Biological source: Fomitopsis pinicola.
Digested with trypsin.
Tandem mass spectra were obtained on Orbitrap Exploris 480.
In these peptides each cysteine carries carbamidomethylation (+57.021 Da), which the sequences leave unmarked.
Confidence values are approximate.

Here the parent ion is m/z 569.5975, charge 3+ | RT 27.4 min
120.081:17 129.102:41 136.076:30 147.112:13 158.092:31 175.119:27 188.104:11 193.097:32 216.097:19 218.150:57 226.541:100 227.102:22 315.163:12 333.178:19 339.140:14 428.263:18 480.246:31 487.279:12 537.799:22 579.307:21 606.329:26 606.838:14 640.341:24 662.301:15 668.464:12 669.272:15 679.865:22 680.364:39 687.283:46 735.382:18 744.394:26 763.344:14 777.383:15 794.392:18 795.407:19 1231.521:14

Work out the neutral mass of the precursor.
In daltons, 1705.771, from (m/z − 1.00728) × 3.

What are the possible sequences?
NAYHSNPENTVFDAK
Estimated probability: 0.99
Could also be: none close

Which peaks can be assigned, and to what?
120.081 immonium F, 129.102 y1-H2O, 136.076 immonium Y, 147.112 y1, 158.092 a2, 188.104 internal NT-CO, 216.097 internal NT, 218.150 y2, 227.102 internal PE, 315.163 y3-H2O, 333.178 y3, 339.140 internal HSN, 480.246 y4, 579.307 y5, 669.272 b6-H2O, 680.364 y6, 687.283 b6, 777.383 y7-NH3, 794.392 y7

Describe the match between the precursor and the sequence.
From the calculated m/z, 569.5971, an error of +0.6 ppm follows.

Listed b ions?
b6.

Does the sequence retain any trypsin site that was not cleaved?
It has none.